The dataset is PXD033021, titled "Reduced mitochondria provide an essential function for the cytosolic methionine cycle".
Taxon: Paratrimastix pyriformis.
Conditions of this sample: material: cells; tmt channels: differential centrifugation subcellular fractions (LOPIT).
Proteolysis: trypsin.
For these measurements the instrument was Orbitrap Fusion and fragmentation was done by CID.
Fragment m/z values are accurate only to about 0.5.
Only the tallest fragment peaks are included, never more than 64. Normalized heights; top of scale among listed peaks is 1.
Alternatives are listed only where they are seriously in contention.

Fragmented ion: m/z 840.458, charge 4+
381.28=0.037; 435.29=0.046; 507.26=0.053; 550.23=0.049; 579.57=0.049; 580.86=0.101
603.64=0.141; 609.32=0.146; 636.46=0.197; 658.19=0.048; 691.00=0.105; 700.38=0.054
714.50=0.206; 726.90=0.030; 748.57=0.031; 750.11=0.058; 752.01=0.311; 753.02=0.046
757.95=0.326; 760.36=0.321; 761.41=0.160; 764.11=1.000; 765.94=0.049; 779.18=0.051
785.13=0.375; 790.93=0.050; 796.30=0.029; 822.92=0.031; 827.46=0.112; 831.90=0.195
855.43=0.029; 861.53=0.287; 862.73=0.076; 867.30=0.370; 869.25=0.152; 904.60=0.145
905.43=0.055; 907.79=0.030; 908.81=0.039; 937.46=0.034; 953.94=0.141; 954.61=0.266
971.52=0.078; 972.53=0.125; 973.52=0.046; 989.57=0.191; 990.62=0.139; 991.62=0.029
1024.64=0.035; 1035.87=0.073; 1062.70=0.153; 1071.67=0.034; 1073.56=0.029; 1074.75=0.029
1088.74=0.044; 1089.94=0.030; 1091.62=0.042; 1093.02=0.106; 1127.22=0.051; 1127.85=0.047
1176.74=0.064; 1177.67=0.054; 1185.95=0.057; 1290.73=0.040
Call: [TMT6plex]-IFHEEQFGPIVPIAVYNSVQTPLDFIR
ID confidence: very strong
Modified residues: a TMT 6/10/11-plex tag on the N-terminus; Formula: C156[13C]4H241N36[15N]O42; Intensity explained: 50%; Protein: Succinate-semialdehyde dehydrogenase, mitochondrial (PAPYR_4398, A0ABQ8UMG2)
Fragment assignments:
m/z 764.11: b11(2+)
m/z 760.36: y6
m/z 861.53: y7
m/z 714.50: b10(2+)
m/z 989.57: y8
m/z 761.41: y6 isotope
m/z 1062.70: y19-18(2+)
m/z 869.25: b13(2+)
m/z 609.32: b8(2+) or b3-18
m/z 904.60: b14(2+)
m/z 953.94: b15(2+)
m/z 990.62: y8 isotope
m/z 972.53: y8-17
m/z 1093.02: b17(2+)
m/z 580.86: b7(2+)
m/z 971.52: y8-18
m/z 1035.87: b16(2+)
m/z 1185.95: b19(2+)
m/z 550.23: y4
m/z 973.52: y8-17 isotope
m/z 435.29: y3
m/z 1088.74: y9
m/z 1089.94: y9 isotope